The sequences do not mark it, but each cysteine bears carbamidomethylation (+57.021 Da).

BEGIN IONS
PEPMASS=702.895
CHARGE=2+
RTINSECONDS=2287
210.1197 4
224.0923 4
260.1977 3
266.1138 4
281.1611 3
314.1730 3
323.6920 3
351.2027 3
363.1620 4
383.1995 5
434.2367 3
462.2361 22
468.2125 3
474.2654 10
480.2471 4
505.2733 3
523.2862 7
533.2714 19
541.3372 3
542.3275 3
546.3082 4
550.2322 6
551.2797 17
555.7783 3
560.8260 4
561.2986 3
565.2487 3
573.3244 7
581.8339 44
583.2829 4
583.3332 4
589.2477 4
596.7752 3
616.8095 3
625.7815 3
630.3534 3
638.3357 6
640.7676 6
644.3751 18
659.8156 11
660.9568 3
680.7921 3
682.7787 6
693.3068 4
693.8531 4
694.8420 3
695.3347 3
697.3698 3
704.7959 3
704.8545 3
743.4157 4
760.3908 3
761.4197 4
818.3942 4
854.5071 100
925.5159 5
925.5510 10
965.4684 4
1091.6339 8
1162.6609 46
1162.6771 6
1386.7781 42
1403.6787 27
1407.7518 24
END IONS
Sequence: ELAS(-h2o)PAPIAVAIDR
Match confidence: fairly confident, 90%
Matched intensity: 57%
Backbone bonds with an ion: 8 of 13
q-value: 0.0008
Protein: Amino acid permease (CCNA_01242, A0A0H3C7N3)
Protein positions: 312-325
Measured neutral mass: 1403.775 Da
Order not shown by the fragments: E1-L2, P7-I8, A11-R14
Annotation: y4 at 474.27 | y5 at 573.32 | y6 at 644.38 | y8 at 854.51 | y9 at 925.55 | y11 at 1091.63 | y11++ at 546.31 | y12 at 1162.66 | y12++ at 581.83 | b3 at 314.17 | b4 at 383.20 | b5 at 480.25 | b6 at 551.28 | b8 at 761.42 | b5-H2O at 462.24 | b6-H2O at 533.27 | b8-H2O at 743.42 | a6 at 523.29 | internal LAS(-h2o)P at 351.20

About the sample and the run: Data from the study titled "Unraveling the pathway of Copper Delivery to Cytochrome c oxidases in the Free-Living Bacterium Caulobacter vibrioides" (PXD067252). Source organism: Caulobacter vibrioides NA1000. The sample: strain: NA1000; material: whole cells. enzyme=trypsin. Which instrument? timsTOF Pro.